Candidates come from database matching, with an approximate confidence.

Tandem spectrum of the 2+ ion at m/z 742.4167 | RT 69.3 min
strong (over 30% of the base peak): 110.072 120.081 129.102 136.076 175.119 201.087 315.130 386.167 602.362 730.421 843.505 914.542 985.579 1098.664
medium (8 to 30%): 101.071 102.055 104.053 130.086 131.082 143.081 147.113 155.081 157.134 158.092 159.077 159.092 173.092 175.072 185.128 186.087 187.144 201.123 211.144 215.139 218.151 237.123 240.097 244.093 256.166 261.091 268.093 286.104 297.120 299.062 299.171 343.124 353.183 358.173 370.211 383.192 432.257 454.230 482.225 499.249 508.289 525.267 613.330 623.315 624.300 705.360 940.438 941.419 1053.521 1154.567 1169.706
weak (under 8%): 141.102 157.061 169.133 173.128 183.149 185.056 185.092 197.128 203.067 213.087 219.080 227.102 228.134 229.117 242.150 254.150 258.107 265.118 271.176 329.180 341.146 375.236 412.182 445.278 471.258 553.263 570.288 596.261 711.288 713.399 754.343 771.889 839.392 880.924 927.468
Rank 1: AENALAALQGIGSIR
Confidence: 99%
Chemical formula: C63H110N20O21
Monoisotopic mass: 1482.8154 Da
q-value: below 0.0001
Protein match: Putative rRNA methyltransferase (dSpb1, Q9VXK5)
Position in protein: 263-277
Organism: Drosophila melanogaster
Residues the ladder does not order: A1-E2, G10-I11, S13-I14
Ion assignments:
175.119 y1+
375.236 y3+
432.257 y4+
602.362 y6+
730.421 y7+
843.505 y8+
914.542 y9+
985.579 y10+
1098.664 y11+
1169.706 y12+
201.087 b2+
315.130 b3+
386.167 b4+
499.249 b5+
570.288 b6+
158.092 y1-NH3+
271.176 y2-NH3+
713.399 y7-NH3+
297.120 b3-H2O+
482.225 b5-NH3+
553.263 b6-NH3+
623.315 b7-H2O+
624.300 b7-NH3+
173.092 a2+
358.173 a4+
471.258 a5+
228.134 internal GIG
256.166 internal ALA
299.171 internal NAL
370.211 internal NALA
101.071 immonium Q
102.055 immonium E

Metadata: Species: Drosophila melanogaster. Proteolysis was carried out with trypsin. How were the spectra acquired? On Q Exactive, using HCD.